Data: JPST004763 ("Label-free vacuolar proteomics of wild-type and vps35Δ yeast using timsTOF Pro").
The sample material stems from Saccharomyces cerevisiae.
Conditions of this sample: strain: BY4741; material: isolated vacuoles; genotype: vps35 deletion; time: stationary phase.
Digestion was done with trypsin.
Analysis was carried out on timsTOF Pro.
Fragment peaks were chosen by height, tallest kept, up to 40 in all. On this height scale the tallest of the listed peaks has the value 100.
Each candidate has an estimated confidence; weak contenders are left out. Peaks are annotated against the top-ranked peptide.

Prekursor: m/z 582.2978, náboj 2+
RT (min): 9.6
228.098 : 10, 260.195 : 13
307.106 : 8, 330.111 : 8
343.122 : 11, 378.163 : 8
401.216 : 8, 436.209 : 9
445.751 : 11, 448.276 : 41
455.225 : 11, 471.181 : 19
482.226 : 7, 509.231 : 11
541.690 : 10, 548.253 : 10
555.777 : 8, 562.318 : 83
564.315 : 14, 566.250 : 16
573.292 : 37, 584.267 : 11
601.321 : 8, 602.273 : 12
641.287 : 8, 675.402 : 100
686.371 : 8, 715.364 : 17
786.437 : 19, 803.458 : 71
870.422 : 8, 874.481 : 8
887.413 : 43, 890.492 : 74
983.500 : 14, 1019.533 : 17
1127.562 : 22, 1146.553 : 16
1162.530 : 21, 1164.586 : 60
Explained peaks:
260.195 → y2
448.276 → y4
562.318 → y5
675.402 → y6
803.458 → y7
890.492 → y8
445.751 → y8(2+)
1019.533 → y9
602.273 → b6
786.437 → y7-NH3
343.122 → b4-H2O
471.181 → b5-H2O
584.267 → b6-H2O
573.292 → parent-H2O(2+)
Hits: {"GSESQLNSTLK": 0.99}
Modifications: none | Chemical formula: C47H82N14O20 | Precursor error: -1.7 ppm | Matched intensity: 58% | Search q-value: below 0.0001 | Source protein: Condensin complex subunit 1 (YCS4, Q06156) | Residues: 450-460 | Species: Saccharomyces cerevisiae